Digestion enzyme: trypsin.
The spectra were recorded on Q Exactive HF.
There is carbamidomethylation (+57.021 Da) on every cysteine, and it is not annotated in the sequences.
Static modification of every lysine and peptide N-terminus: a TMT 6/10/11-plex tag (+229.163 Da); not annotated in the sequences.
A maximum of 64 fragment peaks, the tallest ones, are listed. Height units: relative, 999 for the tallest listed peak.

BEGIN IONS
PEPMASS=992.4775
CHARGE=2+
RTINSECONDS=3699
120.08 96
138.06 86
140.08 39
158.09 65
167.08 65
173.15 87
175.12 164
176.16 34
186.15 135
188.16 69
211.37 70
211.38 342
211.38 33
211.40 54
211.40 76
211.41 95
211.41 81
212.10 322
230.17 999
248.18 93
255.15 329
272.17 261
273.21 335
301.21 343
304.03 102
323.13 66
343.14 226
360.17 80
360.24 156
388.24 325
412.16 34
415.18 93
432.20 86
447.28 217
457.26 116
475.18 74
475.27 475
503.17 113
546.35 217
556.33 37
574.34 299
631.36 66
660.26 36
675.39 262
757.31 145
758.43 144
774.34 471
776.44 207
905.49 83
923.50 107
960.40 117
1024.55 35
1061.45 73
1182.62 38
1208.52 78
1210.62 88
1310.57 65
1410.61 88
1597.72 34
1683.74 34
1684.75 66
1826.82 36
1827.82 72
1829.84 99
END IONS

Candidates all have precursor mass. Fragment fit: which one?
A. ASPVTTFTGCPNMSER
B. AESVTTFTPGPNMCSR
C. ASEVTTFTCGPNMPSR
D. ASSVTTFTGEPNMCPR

Answer: D, ASSVTTFTGEPNMCPR. In terms of matched b and y ions, the counts are 4 for A, 3 for B, 4 for C and 18 for D.

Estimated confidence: 0.99
Marked peaks: 230.17 tag ion | 475.27 b3 | 774.34 y6 | 301.21 b1 | 273.21 a1 | 255.15 y2-NH3 | 388.24 b2 | 212.10 PN internal | 574.34 b4 | 675.39 b5 | 272.17 y2 | 343.14 PNM internal | 447.28 a3 | 546.35 a4 | 776.44 b6 | 175.12 y1 | 360.24 a2 | 757.31 y6-NH3 | 758.43 b6-H2O | 960.40 y8 | 457.26 b3-H2O | 503.17 PNMC internal | 923.50 b7 | 120.08 imm(F) | 415.18 y3-NH3 | 1410.61 y12 | 1210.62 b10 | 432.20 y3 | 905.49 b7-H2O | 1208.52 y10 | 1061.45 y9 | 1684.75 y15 isotope | 158.09 y1-NH3 | 1182.62 a10 | 556.33 b4-H2O | 660.26 y5-NH3 | 1024.55 b8 | 1683.74 y15